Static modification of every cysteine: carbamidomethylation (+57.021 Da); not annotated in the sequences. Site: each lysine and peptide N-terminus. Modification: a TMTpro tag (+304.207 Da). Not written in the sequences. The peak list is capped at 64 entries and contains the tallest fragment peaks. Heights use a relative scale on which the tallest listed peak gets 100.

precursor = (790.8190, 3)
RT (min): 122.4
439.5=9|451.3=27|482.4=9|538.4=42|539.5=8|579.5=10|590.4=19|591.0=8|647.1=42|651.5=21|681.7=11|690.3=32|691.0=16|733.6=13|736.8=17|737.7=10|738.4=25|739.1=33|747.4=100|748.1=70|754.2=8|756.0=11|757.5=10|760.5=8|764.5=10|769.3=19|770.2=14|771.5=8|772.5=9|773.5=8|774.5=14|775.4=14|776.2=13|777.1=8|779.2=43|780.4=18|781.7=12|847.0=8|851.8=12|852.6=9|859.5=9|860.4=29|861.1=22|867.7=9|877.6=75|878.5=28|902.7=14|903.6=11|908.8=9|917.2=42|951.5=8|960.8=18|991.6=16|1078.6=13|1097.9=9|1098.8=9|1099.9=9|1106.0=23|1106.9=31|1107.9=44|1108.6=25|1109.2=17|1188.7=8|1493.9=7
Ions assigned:
451.3  y(1) +K
538.4  y(2) +S
651.5  y(3) +I
877.6  y(5) +PE
439.5  y(5)++
991.6  y(6) +N
1078.6  y(7) +S
482.4  b(3)++ +KLL
590.4  b(5)++ +SE
647.1  b(6)++ +L
690.3  b(7)++ +S
1493.9  b(8) +N
747.4  b(8)++
917.2  b(11)++ +PEI
960.8  b(12)++ +S
681.7  b(7)-H2O++
738.4  b(8)-H2O++
951.5  b(12)-H2O++
539.5  y(2) isotope
878.5  y(5) isotope
Best hit: KLLSELSNPEISK (almost certain, 99%)
PTMs: only the fixed ones; Theoretical neutral mass: 2369.4351 Da; Precursor mass error: +0.0 ppm; Cleavages seen: 8 of 12; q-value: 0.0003; Source protein: DmX-like protein 1 (DMXL1, Q9Y485); Species: Homo sapiens; Precursor neutral mass: 2369.435 Da

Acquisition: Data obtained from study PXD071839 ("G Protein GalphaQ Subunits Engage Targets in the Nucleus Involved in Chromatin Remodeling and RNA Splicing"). Species sampled: Homo sapiens. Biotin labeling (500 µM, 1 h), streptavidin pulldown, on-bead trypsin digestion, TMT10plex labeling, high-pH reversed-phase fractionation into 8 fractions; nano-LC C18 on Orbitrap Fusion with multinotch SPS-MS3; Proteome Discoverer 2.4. Sample details: strain: HEK293A; material: cells; extract: streptavidin pulldown of biotinylated proteins; multiplexed conditions: Galphaq(Q209L)-TurboID, Galphaq(wild type)-TurboID, TurboID-CaaX control. Proteins were digested with trypsin. Note that the data were acquired on Orbitrap Fusion with CID fragmentation. Low-resolution MS/MS; allow 0.5 m/z on fragment masses.